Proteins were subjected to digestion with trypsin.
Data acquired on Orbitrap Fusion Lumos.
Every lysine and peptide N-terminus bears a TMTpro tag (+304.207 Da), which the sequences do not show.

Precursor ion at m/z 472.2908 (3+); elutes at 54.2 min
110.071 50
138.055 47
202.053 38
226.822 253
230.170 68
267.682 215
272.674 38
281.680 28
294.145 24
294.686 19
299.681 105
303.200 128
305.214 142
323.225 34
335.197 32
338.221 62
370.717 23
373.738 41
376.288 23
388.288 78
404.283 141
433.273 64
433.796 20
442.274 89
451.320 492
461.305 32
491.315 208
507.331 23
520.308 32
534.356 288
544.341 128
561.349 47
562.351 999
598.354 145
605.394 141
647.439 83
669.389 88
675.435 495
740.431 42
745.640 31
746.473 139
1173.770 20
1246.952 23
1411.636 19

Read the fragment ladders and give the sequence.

The precursor, m/z 472.2908 with charge state 3+, has neutral mass 1413.851 Da.

y series, read from the C-terminus, beginning at water plus a proton (19.018):
y1 451.320: +432.302 = K(+304.21)
y2 598.354: +147.034 = M(+15.99)
y3 669.389: +71.035 = A
y4 740.431: +71.042 = A
Delta (MH+ - last y): 674.43 = a gap, not read here

b ladder, read from the N-terminal end, beginning with a proton (1.007):
b1 404.283: +403.276 = V with the terminal +304.21
b2 491.315: +87.032 = S
b3 562.351: +71.036 = A
b4 675.435: +113.084 = L/I
b5 746.473: +71.038 = A
Difference between MH+ less water and the last b ion: 650.37 = a gap, not read here

The spectrum is assigned to VSAIAAM[Oxidation]K, calculated mass 1413.851 Da. These steps cannot tell L from I.

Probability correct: 99%
Annotation: 451.320 y1, 598.354 y2, 299.681 y2(2+), 669.389 y3, 335.197 y3(2+), 740.431 y4, 370.717 y4(2+), 404.283 b1, 491.315 b2, 562.351 b3, 675.435 b4, 746.473 b5, 267.682 y2-CH4SO(2+), 605.394 y3-CH4SO, 303.200 y3-CH4SO(2+), 544.341 b3-H2O, 376.288 a1, 534.356 a3, 647.439 a4, 305.214 tag ion